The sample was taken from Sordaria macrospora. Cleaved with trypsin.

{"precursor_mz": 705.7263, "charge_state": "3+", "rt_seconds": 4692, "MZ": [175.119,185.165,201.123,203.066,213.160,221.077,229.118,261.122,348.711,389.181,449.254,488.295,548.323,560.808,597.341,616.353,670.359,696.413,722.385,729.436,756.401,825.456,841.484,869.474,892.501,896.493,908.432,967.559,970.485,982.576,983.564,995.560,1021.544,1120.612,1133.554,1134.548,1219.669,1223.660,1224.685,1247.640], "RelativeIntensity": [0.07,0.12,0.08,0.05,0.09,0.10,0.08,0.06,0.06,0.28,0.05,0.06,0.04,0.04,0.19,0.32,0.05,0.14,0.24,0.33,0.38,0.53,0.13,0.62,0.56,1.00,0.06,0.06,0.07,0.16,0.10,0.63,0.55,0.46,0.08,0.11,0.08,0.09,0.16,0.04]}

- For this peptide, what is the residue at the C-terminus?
  R, that is, arginine.

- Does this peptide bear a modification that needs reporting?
  None to report.

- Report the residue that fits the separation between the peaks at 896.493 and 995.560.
  The distance between the peaks is 99.067, which fits the residue mass of valine (V), 99.068.

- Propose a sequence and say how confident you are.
  RGIQAAVEAVVEYLQANKR
Conf.: near certain, 99%

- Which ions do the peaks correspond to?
  175.119 [y1], 488.295 [y4], 616.353 [y5], 729.436 [y6], 892.501 [y7], 1021.544 [y8], 1120.612 [y9], 560.808 [y9++], 1219.669 [y10], 597.341 [b6], 696.413 [b7], 348.711 [b7++], 825.456 [b8], 896.493 [b9], 995.560 [b10], 1223.660 [b12], 201.123 [internal VE-CO], 229.118 [internal VE]

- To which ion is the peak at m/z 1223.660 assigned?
  m/z: 1223.660 | Ion: b12 | Description: the first 12 residues (RGIQAAVEAVVE), charge 1+

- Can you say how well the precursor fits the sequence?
  Taking 705.7272 as the calculated m/z, the error equals -1.2 ppm.